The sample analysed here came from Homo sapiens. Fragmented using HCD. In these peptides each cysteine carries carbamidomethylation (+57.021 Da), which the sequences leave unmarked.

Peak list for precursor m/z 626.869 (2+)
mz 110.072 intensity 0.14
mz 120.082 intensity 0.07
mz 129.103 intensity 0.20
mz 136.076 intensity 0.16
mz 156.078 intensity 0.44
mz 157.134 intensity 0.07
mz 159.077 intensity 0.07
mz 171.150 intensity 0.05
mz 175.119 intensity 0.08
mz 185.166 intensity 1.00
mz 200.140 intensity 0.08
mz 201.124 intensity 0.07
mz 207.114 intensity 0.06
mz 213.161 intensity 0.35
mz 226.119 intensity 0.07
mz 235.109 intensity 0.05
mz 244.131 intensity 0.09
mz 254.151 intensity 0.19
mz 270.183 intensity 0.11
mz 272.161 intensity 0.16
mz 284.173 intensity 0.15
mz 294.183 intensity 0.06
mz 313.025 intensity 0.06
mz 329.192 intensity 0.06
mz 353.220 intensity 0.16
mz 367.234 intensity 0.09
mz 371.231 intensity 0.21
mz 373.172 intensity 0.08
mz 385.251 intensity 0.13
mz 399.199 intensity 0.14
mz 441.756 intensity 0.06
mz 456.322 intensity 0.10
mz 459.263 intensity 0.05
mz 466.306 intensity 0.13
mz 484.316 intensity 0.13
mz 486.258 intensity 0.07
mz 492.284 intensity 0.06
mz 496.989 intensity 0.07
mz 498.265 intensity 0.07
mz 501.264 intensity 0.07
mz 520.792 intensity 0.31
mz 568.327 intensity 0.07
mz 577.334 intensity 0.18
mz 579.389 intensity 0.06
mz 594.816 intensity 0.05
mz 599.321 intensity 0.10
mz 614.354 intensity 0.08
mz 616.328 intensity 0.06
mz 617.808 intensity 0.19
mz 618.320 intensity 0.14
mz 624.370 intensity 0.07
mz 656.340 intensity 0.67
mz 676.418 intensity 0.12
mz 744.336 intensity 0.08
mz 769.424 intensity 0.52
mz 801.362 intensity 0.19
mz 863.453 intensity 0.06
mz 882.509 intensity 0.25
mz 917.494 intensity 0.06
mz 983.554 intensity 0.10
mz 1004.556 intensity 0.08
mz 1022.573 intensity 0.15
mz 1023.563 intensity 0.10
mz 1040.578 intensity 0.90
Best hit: VIGTLLGTVDKH (high)
Formula: C56H97N15O17
Monoisotopic mass: 1251.7187 Da
Intensity explained: 72%
Neutral mass: 1251.723 Da
Residues whose order the peaks leave open: none
Interpreted peaks: a2 (185.166) | y10 (1040.578) | y6 (656.340) | y7 (769.424) | y1 (156.078) | b2 (213.161) | y10^2+ (520.792) | y8 (882.509) | b4 (371.231) | internal IGT-18 (254.151) | y11^2+ (577.334) | internal IGT (272.161) | b4-18 (353.220) | y2 (284.173) | y10-18 (1022.573) | imm. H (110.072) | y3 (399.199) | b5-18 (466.306) | b5 (484.316) | b3 (270.183) | a5 (456.322) | y9 (983.554) | y5 (599.321) | internal DK (244.131) | internal GTVD (373.172) | y4 (498.265) | internal TV (201.124) | y11-18^2+ (568.327) | internal GT (159.077) | y8^2+ (441.756) | y9^2+ (492.284) | b6-18 (579.389)